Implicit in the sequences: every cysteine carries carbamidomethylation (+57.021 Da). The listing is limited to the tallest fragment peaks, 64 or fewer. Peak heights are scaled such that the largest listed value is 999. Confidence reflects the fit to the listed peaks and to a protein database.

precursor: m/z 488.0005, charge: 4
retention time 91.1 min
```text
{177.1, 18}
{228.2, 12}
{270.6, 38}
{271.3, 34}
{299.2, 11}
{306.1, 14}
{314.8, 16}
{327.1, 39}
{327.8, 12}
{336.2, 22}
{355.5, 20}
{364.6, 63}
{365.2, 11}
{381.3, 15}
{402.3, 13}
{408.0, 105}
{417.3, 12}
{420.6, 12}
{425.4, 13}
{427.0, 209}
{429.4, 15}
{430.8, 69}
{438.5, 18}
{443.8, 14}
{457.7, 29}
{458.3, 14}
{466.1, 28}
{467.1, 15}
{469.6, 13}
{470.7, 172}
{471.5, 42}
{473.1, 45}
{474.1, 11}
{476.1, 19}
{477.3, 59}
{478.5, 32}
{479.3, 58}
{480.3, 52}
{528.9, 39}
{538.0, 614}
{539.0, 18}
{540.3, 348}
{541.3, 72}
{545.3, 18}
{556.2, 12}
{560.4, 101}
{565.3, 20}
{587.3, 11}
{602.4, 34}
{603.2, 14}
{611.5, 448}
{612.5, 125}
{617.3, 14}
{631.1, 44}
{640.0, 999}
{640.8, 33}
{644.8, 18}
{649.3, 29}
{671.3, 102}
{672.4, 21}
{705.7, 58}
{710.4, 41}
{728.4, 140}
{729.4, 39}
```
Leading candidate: [+43.0058]-ARPGDMGFDVVHLNLHK [70%]
Ion assignments: {"538.0": "y9 2+", "611.5": "y10 2+", "408.0": "y10 3+", "640.0": "y11 2+", "427.0": "y11 3+", "705.7": "y12 2+", "470.7": "y12 3+", "560.4": "y15 3+", "271.3": "b2", "540.3": "b5", "671.3": "b6", "336.2": "b6 2+", "728.4": "b7", "710.4": "b7-H2O", "541.3": "b5 isotope", "672.4": "b6 isotope", "729.4": "b7 isotope"}

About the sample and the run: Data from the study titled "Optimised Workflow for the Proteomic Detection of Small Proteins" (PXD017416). The sample is from Bacillus subtilis subsp. subtilis str. 168. Sample conditions: strain: 168 trp+; material: cells; extract: Lys-C digest; method: LTQ Orbitrap Elite, CID. Fragmentation = CID. Fragments were measured at unit resolution, so match them within 0.5 m/z.